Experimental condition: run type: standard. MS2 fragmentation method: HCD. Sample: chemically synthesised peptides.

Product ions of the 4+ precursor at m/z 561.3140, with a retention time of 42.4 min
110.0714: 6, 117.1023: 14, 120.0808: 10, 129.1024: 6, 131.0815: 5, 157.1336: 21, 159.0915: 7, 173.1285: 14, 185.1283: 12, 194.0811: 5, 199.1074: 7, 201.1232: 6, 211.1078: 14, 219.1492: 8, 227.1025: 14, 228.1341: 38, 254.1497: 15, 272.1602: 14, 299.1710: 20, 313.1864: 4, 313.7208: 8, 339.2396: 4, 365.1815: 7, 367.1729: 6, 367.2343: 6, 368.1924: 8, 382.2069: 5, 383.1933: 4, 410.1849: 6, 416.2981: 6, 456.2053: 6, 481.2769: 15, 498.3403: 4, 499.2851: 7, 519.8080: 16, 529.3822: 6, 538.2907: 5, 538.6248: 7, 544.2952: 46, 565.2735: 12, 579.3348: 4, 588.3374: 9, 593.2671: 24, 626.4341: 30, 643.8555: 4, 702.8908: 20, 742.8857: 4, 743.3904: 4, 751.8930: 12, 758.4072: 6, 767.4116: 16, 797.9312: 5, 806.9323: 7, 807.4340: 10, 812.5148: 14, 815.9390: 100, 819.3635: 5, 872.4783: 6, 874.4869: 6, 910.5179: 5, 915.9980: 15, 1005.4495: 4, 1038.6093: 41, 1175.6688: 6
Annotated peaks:
m/z 416.2981: y3
m/z 529.3822: y4
m/z 626.4341: y5
m/z 313.7208: y5(2+)
m/z 812.5148: y6
m/z 1038.6093: y8
m/z 519.8080: y8(2+)
m/z 1175.6688: y9
m/z 588.3374: y9(2+)
m/z 702.8908: y11(2+)
m/z 767.4116: y12(2+)
m/z 815.9390: y13(2+)
m/z 544.2952: y13(3+)
m/z 872.4783: y14(2+)
m/z 915.9980: y15(2+)
m/z 228.1341: b2
m/z 299.1710: b3
m/z 499.2851: b5
m/z 129.1024: y1-H2O
m/z 579.3348: y9-H2O(2+)
m/z 643.8555: y10-NH3(2+)
m/z 758.4072: y12-H2O(2+)
m/z 806.9323: y13-H2O(2+)
m/z 211.1078: b2-NH3
m/z 481.2769: b5-H2O
m/z 157.1336: internal AL-CO
m/z 173.1285: internal LS-CO
m/z 185.1283: internal AL
m/z 199.1074: internal PE-CO
m/z 201.1232: internal LS
m/z 227.1025: internal PE
m/z 254.1497: internal ALS-H2O
m/z 272.1602: internal ALS
m/z 313.1864: internal QAL
m/z 367.1729: internal TQH
m/z 456.2053: internal PETQ
m/z 593.2671: internal PETQH
m/z 110.0714: immonium H
m/z 159.0915: immonium W
m/z 807.4340: y13-H2O(2+) 13C
Leading candidate: VQALSLPETQHPEWPLLRK
Posterior probability: 99%
Also possible: n/a
Modifications: none
Elemental formula: C103H164N28O28
Theoretical neutral mass: 2241.2270 Da
Error: -0.0 ppm
Intensity explained: 80%
Bonds covered: 13 of 18
Observed mass: 2241.227 Da